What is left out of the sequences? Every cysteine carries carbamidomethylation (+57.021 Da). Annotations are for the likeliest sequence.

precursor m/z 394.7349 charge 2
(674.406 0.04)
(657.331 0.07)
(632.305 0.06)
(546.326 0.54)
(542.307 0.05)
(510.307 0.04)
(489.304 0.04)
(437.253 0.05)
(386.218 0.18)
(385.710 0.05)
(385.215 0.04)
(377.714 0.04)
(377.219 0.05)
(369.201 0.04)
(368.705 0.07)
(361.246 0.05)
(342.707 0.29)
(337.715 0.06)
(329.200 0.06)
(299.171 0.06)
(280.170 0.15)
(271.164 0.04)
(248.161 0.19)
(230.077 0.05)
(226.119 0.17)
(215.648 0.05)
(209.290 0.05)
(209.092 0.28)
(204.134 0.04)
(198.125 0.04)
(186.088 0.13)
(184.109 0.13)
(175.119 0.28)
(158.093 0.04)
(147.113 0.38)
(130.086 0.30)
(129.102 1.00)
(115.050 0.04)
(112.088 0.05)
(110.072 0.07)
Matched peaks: 147.11 y(1) +K, 248.16 y(2) +T, 361.25 y(3) +L, 489.30 y(4) +Q, 546.33 y(5) +G, 337.72 y(6)++ +K, 129.10 y(1)-H2O, 130.09 y(1)-NH3, 329.20 y(6)-NH3++, 226.12 b(2)-NH3, 386.22 precursor-NH3++, 299.17 GQL internal
Candidates: {"NKGQLTK": "99%"}
PTMs: none
Chemical formula: C33H61N11O11
Theoretical neutral mass: 787.4552 Da
Bonds covered: 6 of 6
Measured neutral mass: 787.455 Da

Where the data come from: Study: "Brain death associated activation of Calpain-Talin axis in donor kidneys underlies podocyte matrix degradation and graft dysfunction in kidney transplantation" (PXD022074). Sampled organism(s): Homo sapiens. Recorded for this sample: run type: fraction series; material: kidney cortex biopsy, pooled; fraction: gel slice 14. Enzymatic digestion was performed using trypsin. Measured on Q Exactive HF.